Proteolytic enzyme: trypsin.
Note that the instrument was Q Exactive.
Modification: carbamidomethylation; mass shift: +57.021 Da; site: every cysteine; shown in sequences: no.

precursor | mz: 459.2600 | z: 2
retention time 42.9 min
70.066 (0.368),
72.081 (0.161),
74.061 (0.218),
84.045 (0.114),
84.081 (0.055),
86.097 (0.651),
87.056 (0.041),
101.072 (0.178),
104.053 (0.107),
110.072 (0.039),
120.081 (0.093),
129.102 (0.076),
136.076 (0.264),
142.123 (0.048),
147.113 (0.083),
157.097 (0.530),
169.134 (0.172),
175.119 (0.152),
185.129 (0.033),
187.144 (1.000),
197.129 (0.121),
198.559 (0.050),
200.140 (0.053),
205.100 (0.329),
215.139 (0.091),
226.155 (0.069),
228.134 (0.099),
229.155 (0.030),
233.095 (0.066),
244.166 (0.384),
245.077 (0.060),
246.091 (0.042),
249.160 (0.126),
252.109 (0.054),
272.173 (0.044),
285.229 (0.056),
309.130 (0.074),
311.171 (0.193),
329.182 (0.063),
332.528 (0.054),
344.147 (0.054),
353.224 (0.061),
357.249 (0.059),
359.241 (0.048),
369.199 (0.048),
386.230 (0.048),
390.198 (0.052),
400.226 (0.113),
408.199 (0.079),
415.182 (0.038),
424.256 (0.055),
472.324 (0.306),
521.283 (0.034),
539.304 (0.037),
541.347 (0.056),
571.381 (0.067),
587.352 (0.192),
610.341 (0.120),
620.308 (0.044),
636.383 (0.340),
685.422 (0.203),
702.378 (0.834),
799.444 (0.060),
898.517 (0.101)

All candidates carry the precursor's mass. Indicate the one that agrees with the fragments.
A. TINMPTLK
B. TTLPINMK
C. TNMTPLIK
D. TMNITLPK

D (TMNITLPK).

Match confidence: firm
Identified fragments: P immonium 70.07, a1 74.06, K-17 immonium 84.08, L/I immonium 86.10, N immonium 87.06, M immonium 104.05, y1-18 129.10, y1 147.11, a2 205.10, y2-18 226.16, b2 233.10, y2 244.17, int. NIT-18 311.17, int. NIT 329.18, y3 357.25, y7-17^2 400.23, y5 571.38, y6 685.42, y7-17 799.44
Likely co-fragmented peptide: TIDDLALR, 2+, precursor 458.76. Ions: y1 175.12, b2 215.14, y3 359.24, y4 472.32, y5 587.35, y6 702.38